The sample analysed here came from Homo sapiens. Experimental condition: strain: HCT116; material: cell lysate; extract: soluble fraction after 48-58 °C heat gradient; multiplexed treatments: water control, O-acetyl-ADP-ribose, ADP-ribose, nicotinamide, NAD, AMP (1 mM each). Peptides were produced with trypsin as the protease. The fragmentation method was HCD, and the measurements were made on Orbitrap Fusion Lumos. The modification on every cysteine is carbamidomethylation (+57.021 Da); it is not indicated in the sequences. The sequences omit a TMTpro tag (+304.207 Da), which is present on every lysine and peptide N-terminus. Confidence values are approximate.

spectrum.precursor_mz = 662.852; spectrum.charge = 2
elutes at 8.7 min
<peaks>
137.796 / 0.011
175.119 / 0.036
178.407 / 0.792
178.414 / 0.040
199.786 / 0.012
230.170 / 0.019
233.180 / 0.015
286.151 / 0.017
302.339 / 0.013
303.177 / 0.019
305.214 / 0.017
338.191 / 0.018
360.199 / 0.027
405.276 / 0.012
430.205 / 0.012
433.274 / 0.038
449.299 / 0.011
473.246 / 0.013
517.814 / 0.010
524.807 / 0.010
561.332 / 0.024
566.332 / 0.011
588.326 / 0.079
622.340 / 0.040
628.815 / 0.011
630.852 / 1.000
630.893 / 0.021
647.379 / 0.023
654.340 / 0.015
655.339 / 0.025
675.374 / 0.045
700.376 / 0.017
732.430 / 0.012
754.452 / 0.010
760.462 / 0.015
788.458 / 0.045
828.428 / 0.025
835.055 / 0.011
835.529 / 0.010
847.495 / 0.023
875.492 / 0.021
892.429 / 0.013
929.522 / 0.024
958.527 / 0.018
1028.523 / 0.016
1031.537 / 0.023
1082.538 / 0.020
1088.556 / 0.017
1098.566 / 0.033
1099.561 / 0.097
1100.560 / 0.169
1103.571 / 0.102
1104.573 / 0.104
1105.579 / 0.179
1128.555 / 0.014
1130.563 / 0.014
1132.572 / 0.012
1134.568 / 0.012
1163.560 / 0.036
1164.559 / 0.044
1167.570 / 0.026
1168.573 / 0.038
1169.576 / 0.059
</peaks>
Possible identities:
  QQNISM(ox)QR, probability 90%
PTMs: oxidation on M6; Formula: C47[13C]7H94N16[15N]2O18S; Explained intensity: 39%; Source protein: Pericentriolar material 1 protein (PCM1, Q15154); Protein positions: 973-980; Neutral mass: 1323.689 Da; Residues whose order the peaks leave open: none
What each peak is: y1 (175.119) | y2-NH3 (286.151) | y2 (303.177) | tag ion (305.214) | a1 (405.276) | b1 (433.274) | y4-CH4SO (473.246) | b2 (561.332) | precursor-CH4SO++ (630.852) | a3 (647.379) | precursor-NH3++ (654.340) | b3 (675.374) | y6-CH4SO (700.376) | a4 (760.462) | b4 (788.458) | y7-CH4SO (828.428) | a5 (847.495) | b5 (875.492) | y7 (892.429) | b6-CH4SO (958.527) | b7-H2O (1132.572)